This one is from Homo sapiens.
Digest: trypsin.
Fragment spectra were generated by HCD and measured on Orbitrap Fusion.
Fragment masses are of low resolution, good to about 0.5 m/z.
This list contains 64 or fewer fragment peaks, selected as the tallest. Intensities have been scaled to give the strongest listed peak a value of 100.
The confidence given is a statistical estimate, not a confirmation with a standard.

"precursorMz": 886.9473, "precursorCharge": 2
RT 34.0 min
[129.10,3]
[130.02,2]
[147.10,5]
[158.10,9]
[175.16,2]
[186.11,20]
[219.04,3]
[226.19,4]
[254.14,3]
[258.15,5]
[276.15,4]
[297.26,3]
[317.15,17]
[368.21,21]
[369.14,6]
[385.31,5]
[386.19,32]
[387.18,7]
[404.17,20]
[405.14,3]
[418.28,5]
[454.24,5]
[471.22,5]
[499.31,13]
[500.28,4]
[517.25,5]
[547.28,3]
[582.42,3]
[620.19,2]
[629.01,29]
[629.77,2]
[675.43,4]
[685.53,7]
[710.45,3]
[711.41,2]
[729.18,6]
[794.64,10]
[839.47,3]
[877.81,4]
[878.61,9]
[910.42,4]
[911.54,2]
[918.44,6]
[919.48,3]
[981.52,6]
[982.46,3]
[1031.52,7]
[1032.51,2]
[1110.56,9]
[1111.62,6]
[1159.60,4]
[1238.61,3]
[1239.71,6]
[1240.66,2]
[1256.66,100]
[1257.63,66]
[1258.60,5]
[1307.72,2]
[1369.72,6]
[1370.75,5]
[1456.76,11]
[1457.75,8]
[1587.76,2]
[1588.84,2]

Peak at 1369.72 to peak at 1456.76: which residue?
For a gap of 87.04, the match is serine (S), with residue mass 87.03.

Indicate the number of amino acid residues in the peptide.
It has 16 residues.

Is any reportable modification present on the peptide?
No.

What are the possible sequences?
NAMSLPQLNEKEAAEK
Assignment confidence: 99%

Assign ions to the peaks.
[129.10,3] [y(1)-H2O]
[130.02,2] [?]
[147.10,5] [y(1)]
[158.10,9] [a(2)]
[175.16,2] [?]
[186.11,20] [b(2)]
[219.04,3] [?]
[226.19,4] [?]
[254.14,3] [?]
[258.15,5] [y(2)-H2O]
[276.15,4] [y(2)]
[297.26,3] [?]
[317.15,17] [b(3)]
[368.21,21] [?]
[369.14,6] [?]
[385.31,5] [?]
[386.19,32] [b(4)-H2O]
[387.18,7] [?]
[404.17,20] [b(4)]
[405.14,3] [b(4) iso1]
[418.28,5] [y(4)]
[454.24,5] [?]
[471.22,5] [?]
[499.31,13] [b(5)-H2O]
[500.28,4] [?]
[517.25,5] [b(5)]
[547.28,3] [y(5)]
[582.42,3] [?]
[620.19,2] [?]
[629.01,29] [y(11)^2]
[629.77,2] [?]
[675.43,4] [y(6)]
[685.53,7] [y(12)^2]
[710.45,3] [?]
[711.41,2] [?]
[729.18,6] [?]
[794.64,10] [y(14)^2]
[839.47,3] [?]
[877.81,4] [?]
[878.61,9] [?]
[910.42,4] [?]
[911.54,2] [?]
[918.44,6] [y(8)]
[919.48,3] [y(8) iso1]
[981.52,6] [?]
[982.46,3] [?]
[1031.52,7] [y(9)]
[1032.51,2] [y(9) iso1]
[1110.56,9] [?]
[1111.62,6] [?]
[1159.60,4] [y(10)]
[1238.61,3] [y(11)-H2O]
[1239.71,6] [y(11)-NH3]
[1240.66,2] [y(11)-NH3 iso1]
[1256.66,100] [y(11)]
[1257.63,66] [y(11) iso1]
[1258.60,5] [?]
[1307.72,2] [?]
[1369.72,6] [y(12)]
[1370.75,5] [y(12) iso1]
[1456.76,11] [y(13)]
[1457.75,8] [y(13) iso1]
[1587.76,2] [y(14)]
[1588.84,2] [y(14) iso1]

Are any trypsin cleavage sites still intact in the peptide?
Yes; the enzyme missed 1, after K11.

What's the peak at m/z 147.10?
It is y(1) at m/z 147.10: the last residue (K), charge 1+.

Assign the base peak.
m/z 1256.66 = y(11); the last 11 residues (PQLNEKEAAEK), charge 1+.

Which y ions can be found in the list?
y1, y2, y4, y5, y6, y8, y9, y10, y11, y12, y13 and y14.